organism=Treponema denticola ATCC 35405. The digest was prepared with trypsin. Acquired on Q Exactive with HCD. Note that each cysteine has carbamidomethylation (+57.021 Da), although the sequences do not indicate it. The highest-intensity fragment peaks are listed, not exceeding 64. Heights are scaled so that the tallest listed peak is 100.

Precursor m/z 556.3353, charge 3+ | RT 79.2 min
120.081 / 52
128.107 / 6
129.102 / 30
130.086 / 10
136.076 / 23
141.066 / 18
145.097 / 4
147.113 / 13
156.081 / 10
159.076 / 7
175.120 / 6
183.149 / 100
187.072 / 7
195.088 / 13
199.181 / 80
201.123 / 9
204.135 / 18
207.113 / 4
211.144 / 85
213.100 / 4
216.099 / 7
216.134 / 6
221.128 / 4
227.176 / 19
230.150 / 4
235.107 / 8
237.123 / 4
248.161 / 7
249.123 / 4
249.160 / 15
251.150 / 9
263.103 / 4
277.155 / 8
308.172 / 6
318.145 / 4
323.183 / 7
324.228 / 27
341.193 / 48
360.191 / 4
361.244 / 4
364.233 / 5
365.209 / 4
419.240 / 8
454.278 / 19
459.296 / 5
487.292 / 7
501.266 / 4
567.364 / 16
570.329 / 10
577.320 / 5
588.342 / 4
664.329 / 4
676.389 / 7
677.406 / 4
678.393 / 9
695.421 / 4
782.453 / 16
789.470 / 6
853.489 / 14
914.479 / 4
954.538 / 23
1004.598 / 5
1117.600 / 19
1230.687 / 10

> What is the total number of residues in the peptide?
Peptide length = 15 residues.

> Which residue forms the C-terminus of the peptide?
Lysine, i.e. K.

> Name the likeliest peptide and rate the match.
LLPIIYTASQLLHGK
Probability: 99%

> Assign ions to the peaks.
183.15 int. LP-CO, 211.14 int. LP, 199.18 a(2), 341.19 y(3), 129.10 y(1)-H2O, 324.23 b(3), 954.54 y(9), 136.08 Y immonium, 1117.60 y(10), 227.18 b(2), 454.28 y(4), 141.07 int. AS-H2O, 204.14 y(2), 782.45 y(7), 567.36 y(5), 249.16 int. IY-CO, 853.49 y(8), 147.11 y(1), 195.09 int. HG, 130.09 y(1)-NH3, 1230.69 y(11), 678.39 y(6)-NH3, 251.15 int. LH, 277.16 int. IY, 159.08 int. AS, 323.18 y(3)-H2O, 487.29 int. PIIY, 216.10 int. SQ, 308.17 int. LHG, 364.23 int. LLH, 588.34 int. PIIYT, 695.42 y(6)

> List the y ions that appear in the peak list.
y1, y2, y3, y4, y5, y6, y7, y8, y9, y10 and y11.

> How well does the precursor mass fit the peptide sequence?
Expected m/z 556.3345; deviation +1.4 ppm.